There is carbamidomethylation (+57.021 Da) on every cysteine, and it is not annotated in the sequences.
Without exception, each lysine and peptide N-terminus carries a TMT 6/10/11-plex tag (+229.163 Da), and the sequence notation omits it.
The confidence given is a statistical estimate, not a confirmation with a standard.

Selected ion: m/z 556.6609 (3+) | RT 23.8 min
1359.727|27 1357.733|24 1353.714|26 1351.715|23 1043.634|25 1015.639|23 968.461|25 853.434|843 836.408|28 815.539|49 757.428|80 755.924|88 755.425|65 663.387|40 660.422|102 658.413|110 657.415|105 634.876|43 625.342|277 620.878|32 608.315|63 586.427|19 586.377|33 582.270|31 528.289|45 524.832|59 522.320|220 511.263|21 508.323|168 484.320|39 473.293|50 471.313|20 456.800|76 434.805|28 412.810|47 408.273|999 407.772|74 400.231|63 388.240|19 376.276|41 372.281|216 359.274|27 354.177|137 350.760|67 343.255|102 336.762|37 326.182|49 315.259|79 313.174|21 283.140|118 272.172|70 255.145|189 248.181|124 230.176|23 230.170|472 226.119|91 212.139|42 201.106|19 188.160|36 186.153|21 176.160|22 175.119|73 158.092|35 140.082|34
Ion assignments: 158.092 y1-NH3+, 175.119 y1+, 226.119 internal PQ, 230.170 tag ion, 255.145 y2-NH3+, 272.172 y2+, 283.140 internal PQG, 313.174 y6++, 315.259 a1+, 326.182 y3-NH3+, 343.255 b1+, 350.760 b2++, 354.177 internal PQGA, 400.231 y4+, 408.273 b3++, 456.800 b4++, 473.293 internal KD, 511.263 y5-NH3+, 522.320 b5++, 528.289 y5+, 582.270 internal PMPQGA, 608.315 y6-NH3+, 625.342 y6+, 634.876 b7++, 663.387 b8++, 815.539 b3+, 836.408 y8-NH3+, 853.434 y8+, 968.461 y9+, 1015.639 a5+, 1043.634 b5+
Peptide candidates: {"IKDPMPQGAPR": "99%"}
Chemical formula: C68[13C]8H128N18[15N]2O19S
Theoretical neutral mass: 1666.9594 Da
Error: +0.9 ppm
Share of listed intensity explained: 71%
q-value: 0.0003
Observed mass: 1666.961 Da

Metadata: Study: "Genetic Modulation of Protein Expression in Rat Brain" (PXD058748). The sample was sourced from Rattus norvegicus. Recorded for this sample: material: whole brain. The enzyme used for digestion was trypsin. Data were collected with HCD fragmentation on Orbitrap Fusion.